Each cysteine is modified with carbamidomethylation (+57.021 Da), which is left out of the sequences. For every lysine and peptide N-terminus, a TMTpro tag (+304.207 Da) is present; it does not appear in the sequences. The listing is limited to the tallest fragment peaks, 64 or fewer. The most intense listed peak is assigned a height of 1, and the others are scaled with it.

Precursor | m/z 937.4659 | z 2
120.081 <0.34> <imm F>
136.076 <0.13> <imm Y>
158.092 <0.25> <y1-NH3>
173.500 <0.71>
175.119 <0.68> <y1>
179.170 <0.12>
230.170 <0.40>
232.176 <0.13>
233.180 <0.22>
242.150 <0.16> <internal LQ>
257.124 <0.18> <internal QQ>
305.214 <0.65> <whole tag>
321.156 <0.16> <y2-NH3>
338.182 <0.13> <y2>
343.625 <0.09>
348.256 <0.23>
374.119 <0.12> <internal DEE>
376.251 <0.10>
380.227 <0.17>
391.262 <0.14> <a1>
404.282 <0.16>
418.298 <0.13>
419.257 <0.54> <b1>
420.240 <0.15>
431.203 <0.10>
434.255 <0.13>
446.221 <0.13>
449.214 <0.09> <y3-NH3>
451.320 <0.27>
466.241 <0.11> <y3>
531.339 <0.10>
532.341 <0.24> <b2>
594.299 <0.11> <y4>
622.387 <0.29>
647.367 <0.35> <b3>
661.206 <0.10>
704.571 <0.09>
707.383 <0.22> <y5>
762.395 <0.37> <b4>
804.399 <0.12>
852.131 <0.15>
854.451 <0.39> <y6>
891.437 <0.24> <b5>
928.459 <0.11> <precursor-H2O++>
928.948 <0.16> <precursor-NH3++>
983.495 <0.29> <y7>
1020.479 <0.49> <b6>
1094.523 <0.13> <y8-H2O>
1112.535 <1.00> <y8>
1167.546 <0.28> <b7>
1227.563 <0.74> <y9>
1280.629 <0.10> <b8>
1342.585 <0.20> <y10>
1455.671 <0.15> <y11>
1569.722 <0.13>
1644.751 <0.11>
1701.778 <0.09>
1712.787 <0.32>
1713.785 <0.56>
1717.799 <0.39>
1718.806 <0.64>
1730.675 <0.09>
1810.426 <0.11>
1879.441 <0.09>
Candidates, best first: {"NLDDEEFLQQYR": "very strong, 99%"}
Formula: C76[13C]7H125N19[15N]2O28
Calculated mass: 1872.9178 Da
Precursor mass error: -0.3 ppm
Intensity explained: 58%
Backbone bonds with an ion: 11 of 11
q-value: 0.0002
Source protein: Phosducin-like protein (Pdcl, Q63737)
Residues: 130-141
Taxon: Rattus norvegicus
Measured neutral mass: 1872.917 Da
Order not fixed by the main ion series: none

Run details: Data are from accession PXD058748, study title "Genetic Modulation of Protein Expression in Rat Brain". The sample analysed here came from Rattus norvegicus. Recorded for this sample: material: whole brain. Digestion protease: trypsin. Which instrument and fragmentation? Orbitrap Fusion and HCD.